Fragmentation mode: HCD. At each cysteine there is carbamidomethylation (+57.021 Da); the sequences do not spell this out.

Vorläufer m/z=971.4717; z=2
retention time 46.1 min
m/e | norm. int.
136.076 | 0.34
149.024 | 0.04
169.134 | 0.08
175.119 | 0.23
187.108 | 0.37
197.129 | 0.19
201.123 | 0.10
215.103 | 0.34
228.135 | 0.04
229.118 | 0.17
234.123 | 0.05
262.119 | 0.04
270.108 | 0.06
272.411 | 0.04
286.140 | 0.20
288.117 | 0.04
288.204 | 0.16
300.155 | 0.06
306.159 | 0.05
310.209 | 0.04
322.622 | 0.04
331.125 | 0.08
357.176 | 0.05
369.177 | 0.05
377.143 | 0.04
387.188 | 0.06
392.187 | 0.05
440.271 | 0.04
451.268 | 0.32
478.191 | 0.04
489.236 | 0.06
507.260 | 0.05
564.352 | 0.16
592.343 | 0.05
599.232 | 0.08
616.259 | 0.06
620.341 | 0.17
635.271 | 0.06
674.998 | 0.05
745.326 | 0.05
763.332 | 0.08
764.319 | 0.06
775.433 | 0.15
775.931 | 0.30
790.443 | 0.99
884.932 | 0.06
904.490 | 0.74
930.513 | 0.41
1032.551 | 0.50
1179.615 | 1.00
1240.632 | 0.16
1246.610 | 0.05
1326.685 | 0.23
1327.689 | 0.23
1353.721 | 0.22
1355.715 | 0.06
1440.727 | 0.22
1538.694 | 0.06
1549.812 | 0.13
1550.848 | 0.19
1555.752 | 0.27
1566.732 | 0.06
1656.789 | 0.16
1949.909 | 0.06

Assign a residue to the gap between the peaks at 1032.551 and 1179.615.
The observed gap, 147.064, agrees with the residue mass of phenylalanine (F), 147.068.

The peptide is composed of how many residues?
It has 16 residues.

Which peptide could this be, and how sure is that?
* DVATDNFFQNPELYIR (confidence 99%)

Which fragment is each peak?
136.076: imm(Y), 175.119: y1, 187.108: a2, 215.103: b2, 234.123: int. NF-CO, 262.119: int. NF, 270.108: int. ATD-H2O, 286.140: b3, 288.117: int. ATD, 288.204: y2, 331.125: int. TDN, 369.177: b4-H2O, 377.143: int. DNF, 387.188: b4, 451.268: y3, 478.191: int. TDNF, 564.352: y4, 599.232: b6-NH3, 616.259: b6, 763.332: b7, 790.443: y6, 904.490: y7, 1032.551: y8, 1179.615: y9, 1326.685: y10, 1327.689: y10 13C, 1440.727: y11, 1555.752: y12, 1656.789: y13

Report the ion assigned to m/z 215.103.
That peak, m/z 215.103, is b2: the first 2 residues (DV), charge 1+.

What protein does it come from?
DCN1-like protein 1 (DCUN1D1, Q96GG9), residues 38 to 53.